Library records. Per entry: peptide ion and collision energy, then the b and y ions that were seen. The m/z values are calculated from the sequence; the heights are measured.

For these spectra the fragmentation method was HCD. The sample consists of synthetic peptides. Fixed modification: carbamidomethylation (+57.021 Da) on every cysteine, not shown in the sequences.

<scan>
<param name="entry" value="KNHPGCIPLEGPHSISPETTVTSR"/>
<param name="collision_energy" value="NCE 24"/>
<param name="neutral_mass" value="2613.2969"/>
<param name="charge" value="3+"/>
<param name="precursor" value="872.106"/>
<x>175.119 243.145 380.204 706.362 719.356 734.873 762.872 807.393 819.414 862.930 890.458 904.446 904.463 975.978 977.490 1069.531 1090.574 1118.057 1146.572 1177.606 1186.587</x>
<i>6 6 48 8 22 37 23 9 25 40 23 28 28 7 45 13 6 100 15 21 8</i>
<ann>"y1" "b2" "b3" "y13 2+" "b13 2+" "y14 2+" "b14 2+" "b7" "b15 2+" "b16 2+" "y8" "b8" "y17 2+" "b18 2+" "y9" "y20 2+" "y10" "y21 2+" "b10" "y11" "y22 2+"</ann>
</scan>

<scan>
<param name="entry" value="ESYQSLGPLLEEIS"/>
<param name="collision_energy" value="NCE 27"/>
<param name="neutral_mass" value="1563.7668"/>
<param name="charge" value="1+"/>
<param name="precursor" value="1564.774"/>
<x>508.204 590.303 595.236 708.320 765.341 800.440 857.461 970.546 975.478 1057.578 1088.562 1185.636 1217.605 1346.647 1348.699 1459.731</x>
<i>8 9 13 26 27 99 100 26 46 20 43 12 23 34 6 13</i>
<ann>"b4" "y5" "b5" "b6" "b7" "y7" "y8" "y9" "b9" "y10" "b10" "y11" "b11" "b12" "y12" "b13"</ann>
</scan>

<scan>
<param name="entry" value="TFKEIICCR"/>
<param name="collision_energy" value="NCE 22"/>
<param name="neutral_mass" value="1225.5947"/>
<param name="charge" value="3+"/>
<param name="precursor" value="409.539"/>
<x>168.078 175.119 248.094 249.123 253.634 304.636 310.176 335.150 361.178 366.718 377.218 446.733 489.747 495.180 506.261 563.281 608.264 619.345 721.348 732.429 850.391</x>
<i>1 2 9 4 1 8 2 12 1 1 2 1 41 100 9 27 16 41 4 3 7</i>
<ann>"y2 2+" "y1" "y3 2+" "b2" "b4 2+" "y4 2+" "b5 2+" "y2" "y5 2+" "b6 2+" "b3" "b7 2+" "y7 2+" "y3" "b4" "y8 2+" "y4" "b5" "y5" "b6" "y6"</ann>
</scan>

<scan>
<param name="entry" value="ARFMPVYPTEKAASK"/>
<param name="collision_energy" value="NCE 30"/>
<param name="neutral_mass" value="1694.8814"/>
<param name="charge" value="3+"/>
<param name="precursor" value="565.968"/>
<x>147.113 234.145 253.631 302.157 351.691 367.706 376.219 416.232 433.223 497.764 504.314 506.254 547.298 633.357 696.361 702.376 734.404 775.395 831.457 865.439 994.520</x>
<i>15 2 3 14 4 3 6 62 6 21 5 39 3 11 11 100 24 4 76 51 10</i>
<ann>"y1" "y2" "b4 2+" "b5 2+" "b6 2+" "y7 2+" "y4" "y8 2+" "b7 2+" "y9 2+" "y5" "b4" "y10 2+" "y6" "b12 2+" "b6" "y7" "b14 2+" "y8" "b7" "y9"</ann>
</scan>

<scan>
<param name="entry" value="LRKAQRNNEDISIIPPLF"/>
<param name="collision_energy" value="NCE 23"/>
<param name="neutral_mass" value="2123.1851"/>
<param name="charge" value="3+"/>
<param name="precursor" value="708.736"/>
<x>166.086 279.170 376.223 473.276 555.810 586.360 613.323 669.865 713.381 769.924 826.466 874.992 980.060</x>
<i>5 1 2 54 1 1 2 1 1 8 100 1 6</i>
<ann>"y1" "y2" "y3" "y4" "b9 2+" "y5" "b10 2+" "b11 2+" "b12 2+" "b13 2+" "b14 2+" "b15 2+" "b17 2+"</ann>
</scan>

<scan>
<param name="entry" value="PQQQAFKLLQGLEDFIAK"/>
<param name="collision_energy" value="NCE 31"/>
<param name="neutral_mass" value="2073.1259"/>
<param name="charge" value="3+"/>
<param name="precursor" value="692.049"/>
<x>147.113 218.150 226.119 354.177 471.264 478.302 593.329 798.923 835.456 892.477 925.015 1020.536 1133.620</x>
<i>47 54 93 25 58 20 25 35 29 100 41 61 35</i>
<ann>"y1" "y2" "b2" "b3" "b8 2+" "y4" "y5" "b14 2+" "y7" "y8" "y16 2+" "y9" "y10"</ann>
</scan>

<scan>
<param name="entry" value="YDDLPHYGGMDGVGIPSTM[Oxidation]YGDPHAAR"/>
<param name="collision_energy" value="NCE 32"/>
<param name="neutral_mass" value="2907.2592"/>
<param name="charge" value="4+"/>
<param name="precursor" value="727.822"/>
<x>175.119 227.630 246.156 276.156 279.098 317.193 362.180 394.124 440.200 443.712 454.252 507.209 517.230 551.305 567.753 587.274 611.269 632.751 659.796 661.261 666.332 710.796 716.338 723.353 739.306 741.320 744.849 877.397 886.417 904.384 1018.427 1033.452 1084.480 1134.500 1149.467 1221.532 1264.494 1318.584 1321.515 1420.584 1477.605 1590.689</x>
<i>14 7 6 37 8 14 1 18 9 3 6 3 5 100 11 15 8 1 92 7 6 1 3 21 3 5 3 1 24 5 3 4 3 4 3 4 4 5 14 3 17 3</i>
<ann>"y1" "y4 2+" "y2" "y5 2+" "b2" "y3" "y7 2+" "b3" "y12 3+" "y8 2+" "y4" "b4" "y9 2+" "y5" "y10 2+" "y17 3+" "y11 2+" "b11 2+" "y12 2+" "b12 2+" "y6" "b13 2+" "y13 2+" "y7" "b14 2+" "b6" "y14 2+" "y25 3+" "y8" "b7" "b9" "y9" "y21 2+" "y10" "b10" "y11" "b11" "y12" "b12" "b13" "b14" "b15"</ann>
</scan>

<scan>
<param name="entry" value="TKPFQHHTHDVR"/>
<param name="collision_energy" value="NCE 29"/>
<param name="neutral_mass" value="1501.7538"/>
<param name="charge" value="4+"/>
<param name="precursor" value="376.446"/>
<x>175.119 274.187 382.694 425.211 451.223 526.273 588.786 627.321 764.380</x>
<i>48 100 12 38 10 17 37 36 38</i>
<ann>"y1" "y2" "y6 2+" "y10 3+" "y7 2+" "y4" "y9 2+" "y5" "y6"</ann>
</scan>

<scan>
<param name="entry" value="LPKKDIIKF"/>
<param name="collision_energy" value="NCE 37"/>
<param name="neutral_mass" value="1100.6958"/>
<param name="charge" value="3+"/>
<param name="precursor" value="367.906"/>
<x>166.086 211.144 291.684 294.181 339.239 407.265 446.287 494.813 520.349 582.361 635.376 695.445 763.471 891.566</x>
<i>57 7 9 100 9 15 7 8 5 66 9 44 22 12</i>
<ann>"y1" "b2" "b5 2+" "y2" "b3" "y3" "y7 2+" "y8 2+" "y4" "b5" "y5" "b6" "y6" "y7"</ann>
</scan>

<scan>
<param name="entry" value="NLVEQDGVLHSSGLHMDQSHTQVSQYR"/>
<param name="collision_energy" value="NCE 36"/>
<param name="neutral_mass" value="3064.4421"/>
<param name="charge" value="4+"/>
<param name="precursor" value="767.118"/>
<x>175.119 228.134 327.203 509.757 553.273 652.341 780.400 808.865 881.448 937.434 980.950 980.963 1018.506 1049.480 1105.538 1233.597 1348.624 1616.723</x>
<i>46 100 53 19 60 27 54 21 92 29 90 90 55 49 73 18 53 19</i>
<ann>"y1" "b2" "b3" "y8 2+" "y4" "y5" "y6" "y13 2+" "y7" "y16 2+" "y17 2+" "b18 2+" "y8" "y18 2+" "y9" "y10" "y11" "y13"</ann>
</scan>

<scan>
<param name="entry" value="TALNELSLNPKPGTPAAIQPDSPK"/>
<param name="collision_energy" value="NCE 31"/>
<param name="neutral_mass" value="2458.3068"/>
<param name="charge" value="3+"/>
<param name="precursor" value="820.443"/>
<x>147.113 173.092 244.166 286.176 331.198 400.219 446.225 512.277 529.262 543.277 562.801 639.838 642.346 671.336 703.886 729.378 752.412 784.420 809.433 855.457 865.975 909.491 926.494 956.505 966.033 1023.547 1030.555 1087.576 1181.616 1278.669 1503.817</x>
<i>6 100 30 21 29 11 4 26 19 71 2 16 4 19 9 3 24 18 15 16 9 27 7 4 26 33 11 14 5 64 10</i>
<ann>"y1" "b2" "y2" "b3" "y3" "b4" "y4" "y10 2+" "b5" "y5" "y11 2+" "y13 2+" "b6" "y6" "y14 2+" "b7" "y15 2+" "y7" "y16 2+" "y8" "y17 2+" "y18 2+" "y9" "b9" "y19 2+" "y10" "y20 2+" "y21 2+" "y12" "y13" "y15"</ann>
</scan>

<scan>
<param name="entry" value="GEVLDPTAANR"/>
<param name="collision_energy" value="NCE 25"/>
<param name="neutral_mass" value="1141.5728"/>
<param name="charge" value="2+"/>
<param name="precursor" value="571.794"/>
<x>175.119 187.071 286.140 289.162 315.172 360.199 372.685 399.224 429.227 431.236 478.762 514.251 532.284 629.337 712.351 744.363 783.388 854.425 857.448 956.516 968.468</x>
<i>1 22 53 2 10 3 3 10 1 2 6 13 2 100 1 58 1 1 33 5 1</i>
<ann>"y1" "b2" "b3" "y2" "y6 2+" "y3" "y7 2+" "b4" "y8 2+" "y4" "y9 2+" "b5" "y5" "y6" "b7" "y7" "b8" "b9" "y8" "y9" "b10"</ann>
</scan>

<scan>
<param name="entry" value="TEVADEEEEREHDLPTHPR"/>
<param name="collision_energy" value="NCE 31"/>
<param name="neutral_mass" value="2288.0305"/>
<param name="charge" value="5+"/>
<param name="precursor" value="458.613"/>
<x>175.119 231.098 272.172 304.169 330.166 360.711 409.231 462.901 486.754 505.915 510.278 516.230 548.929 551.275 591.943 607.331 629.326 630.286 653.965 693.847 720.415 758.369 822.890 835.442 887.411</x>
<i>21 62 40 43 6 11 19 7 4 7 15 4 17 8 13 100 8 48 50 9 23 9 14 14 6</i>
<ann>"y1" "b2" "y2" "y5 2+" "b3" "y6 2+" "y3" "y11 3+" "y8 2+" "y12 3+" "y4" "b5" "y13 3+" "y9 2+" "y14 3+" "y5" "y10 2+" "y15 3+" "y16 3+" "y11 2+" "y6" "y12 2+" "y13 2+" "y7" "y14 2+"</ann>
</scan>

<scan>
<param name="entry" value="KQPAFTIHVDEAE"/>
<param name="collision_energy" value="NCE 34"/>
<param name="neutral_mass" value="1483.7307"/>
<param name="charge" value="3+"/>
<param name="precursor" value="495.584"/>
<x>148.060 219.098 257.161 337.187 354.214 425.251 462.259 511.793 569.306 633.828 669.346 673.367 786.451 923.510</x>
<i>100 9 16 1 1 4 15 3 14 16 4 1 5 1</i>
<ann>"y1" "y2" "b2" "b6 2+" "b3" "b4" "b8 2+" "b9 2+" "b10 2+" "b11 2+" "b12 2+" "b6" "b7" "b8"</ann>
</scan>